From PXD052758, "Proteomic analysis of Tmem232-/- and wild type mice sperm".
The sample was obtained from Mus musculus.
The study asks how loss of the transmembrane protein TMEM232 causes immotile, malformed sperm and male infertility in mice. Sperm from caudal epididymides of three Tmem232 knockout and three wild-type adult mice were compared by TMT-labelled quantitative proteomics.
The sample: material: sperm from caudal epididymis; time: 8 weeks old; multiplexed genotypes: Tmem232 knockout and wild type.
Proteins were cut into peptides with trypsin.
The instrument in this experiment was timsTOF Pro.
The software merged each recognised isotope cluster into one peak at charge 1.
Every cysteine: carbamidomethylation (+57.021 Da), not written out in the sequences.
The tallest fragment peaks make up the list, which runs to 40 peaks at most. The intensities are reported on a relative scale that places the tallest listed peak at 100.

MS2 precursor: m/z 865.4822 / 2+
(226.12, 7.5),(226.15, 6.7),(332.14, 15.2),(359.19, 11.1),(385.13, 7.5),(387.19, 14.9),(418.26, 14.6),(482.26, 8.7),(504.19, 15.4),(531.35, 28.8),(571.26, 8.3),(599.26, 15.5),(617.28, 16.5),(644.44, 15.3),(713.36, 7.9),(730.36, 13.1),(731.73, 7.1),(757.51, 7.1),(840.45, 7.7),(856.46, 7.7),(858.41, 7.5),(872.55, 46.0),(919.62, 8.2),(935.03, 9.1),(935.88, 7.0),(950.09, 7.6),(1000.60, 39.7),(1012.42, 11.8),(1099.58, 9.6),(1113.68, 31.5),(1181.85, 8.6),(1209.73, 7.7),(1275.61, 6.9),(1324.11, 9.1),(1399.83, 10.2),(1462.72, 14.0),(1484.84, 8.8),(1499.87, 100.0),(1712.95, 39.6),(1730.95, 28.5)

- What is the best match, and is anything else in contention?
  TETN[Deamidated]GILQDLLLALSK, 98%

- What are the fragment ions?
  y4 (418.26); y5 (531.35); y6 (644.44); y7 (757.51); y8 (872.55); y9 (1000.60); y10 (1113.68); y14 (1499.87); b3 (332.14); b5 (504.19); b6 (617.28); b7 (730.36); b8 (858.41); y11-NH3 (1209.73); b6-H2O (599.26); p-H2O++ (856.46); internal-TN[Deamidated]GI (387.19)

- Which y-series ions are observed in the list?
  y4, y5, y6, y7, y8, y9, y10 and y14.

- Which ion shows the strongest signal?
  Identity of m/z 1499.87: y14 - the last 14 residues (TNGILQDLLLALSK), charge 1+.

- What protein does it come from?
  Annexin A9 (Anxa9, Q9JHQ0), residues 169 to 184.